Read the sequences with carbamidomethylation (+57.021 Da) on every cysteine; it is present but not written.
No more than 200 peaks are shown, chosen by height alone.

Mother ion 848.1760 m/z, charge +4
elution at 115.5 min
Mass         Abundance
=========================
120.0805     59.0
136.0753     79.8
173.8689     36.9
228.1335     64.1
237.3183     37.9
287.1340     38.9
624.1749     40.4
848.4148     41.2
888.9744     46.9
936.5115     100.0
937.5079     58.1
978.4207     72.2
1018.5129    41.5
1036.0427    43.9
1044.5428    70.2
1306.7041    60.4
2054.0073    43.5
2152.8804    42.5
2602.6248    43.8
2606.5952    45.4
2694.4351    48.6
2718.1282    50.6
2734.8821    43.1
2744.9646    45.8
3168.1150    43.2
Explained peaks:
| m/z | ion |
|---|---|
| 120.08 | imm F |
| 136.08 | imm Y |
| 287.13 | b3 |
| 888.97 | y16^2 |
| 936.51 | y8 |
| 937.51 | y8 13C |
| 1306.70 | y11 |
Proposed peptide: QGTSIDM[Oxidation]LDVQVFYTANALEQLPHEVLVDK
ID confidence: 0.60
Runners-up: anything else, probability 0.40
Measured neutral mass: 3388.675 Da

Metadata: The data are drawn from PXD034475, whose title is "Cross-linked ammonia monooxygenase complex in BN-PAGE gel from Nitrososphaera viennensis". The sample comes from Nitrososphaera viennensis EN76. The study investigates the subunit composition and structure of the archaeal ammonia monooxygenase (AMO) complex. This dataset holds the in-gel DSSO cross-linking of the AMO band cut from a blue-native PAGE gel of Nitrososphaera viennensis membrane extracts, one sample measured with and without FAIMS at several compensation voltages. The sample: strain: EN76; material: membrane protein complex (ammonia monooxygenase band); treatment: DSSO cross-linking; medium: freshwater medium with ammonium chloride and pyruvate, continuous culture; extract: DDM membrane extract, BN-PAGE band 7. Digestion: trypsin. Data were collected with HCD fragmentation on Q Exactive HF.